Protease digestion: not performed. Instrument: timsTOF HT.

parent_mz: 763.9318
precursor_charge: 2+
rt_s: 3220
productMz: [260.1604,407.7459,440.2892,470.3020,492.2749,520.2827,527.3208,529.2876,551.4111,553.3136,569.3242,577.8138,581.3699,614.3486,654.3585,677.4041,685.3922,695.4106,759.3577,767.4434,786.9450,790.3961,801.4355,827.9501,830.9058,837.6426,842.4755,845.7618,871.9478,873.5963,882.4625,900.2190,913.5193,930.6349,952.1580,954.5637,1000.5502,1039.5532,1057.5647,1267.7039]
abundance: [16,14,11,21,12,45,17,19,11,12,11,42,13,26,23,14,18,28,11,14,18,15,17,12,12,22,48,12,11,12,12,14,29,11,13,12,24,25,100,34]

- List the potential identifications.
  APVLSLNFASGPLLQ (99%)

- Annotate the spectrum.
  [(260.1604, "y2"), (470.3020, "y4"), (527.3208, "y5"), (581.3699, "b6"), (614.3486, "y6"), (677.4041, "b7-H2O"), (685.3922, "y7"), (695.4106, "b7"), (842.4755, "b8"), (913.5193, "b9"), (1000.5502, "b10"), (1039.5532, "b11-H2O"), (1057.5647, "b11"), (1267.7039, "b13")]

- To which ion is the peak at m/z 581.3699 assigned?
  The ion observed at m/z 581.3699 is b6. It represents the first 6 residues (APVLSL), charge 1+.

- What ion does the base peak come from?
  m/z 1057.5647: b11, the first 11 residues (APVLSLNFASG), charge 1+.